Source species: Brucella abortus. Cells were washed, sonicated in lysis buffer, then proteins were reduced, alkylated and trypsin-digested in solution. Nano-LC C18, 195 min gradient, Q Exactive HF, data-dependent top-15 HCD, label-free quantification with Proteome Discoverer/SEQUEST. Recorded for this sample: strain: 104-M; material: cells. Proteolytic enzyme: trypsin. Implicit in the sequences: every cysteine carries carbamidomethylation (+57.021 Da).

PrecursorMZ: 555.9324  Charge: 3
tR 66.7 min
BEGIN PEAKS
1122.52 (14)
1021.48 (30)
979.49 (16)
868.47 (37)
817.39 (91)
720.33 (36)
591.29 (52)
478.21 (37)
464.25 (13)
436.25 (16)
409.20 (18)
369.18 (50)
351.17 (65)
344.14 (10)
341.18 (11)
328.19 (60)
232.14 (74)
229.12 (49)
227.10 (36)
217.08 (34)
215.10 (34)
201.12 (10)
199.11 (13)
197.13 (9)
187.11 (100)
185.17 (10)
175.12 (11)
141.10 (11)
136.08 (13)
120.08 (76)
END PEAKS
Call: DVSEITGFPEIMDGR
Posterior probability: 99%
Formula: C71H112N18O26S; Bond coverage: 9 of 14; From protein: Bifunctional purine biosynthesis protein PurH (purH, Q57B71); Protein's organism: Brucella abortus
Fragment annotation:
| m/z | ion |
|---|---|
| 120.08 | imm F |
| 175.12 | y1+ |
| 187.11 | a2+ |
| 199.11 | internal PE-CO |
| 215.10 | b2+ |
| 217.08 | internal SE |
| 227.10 | internal PE |
| 232.14 | y2+ |
| 409.20 | y7++ |
| 478.21 | y4+ |
| 591.29 | y5+ |
| 720.33 | y6+ |
| 817.39 | y7+ |
| 1021.48 | y9+ |
| 1122.52 | y10+ |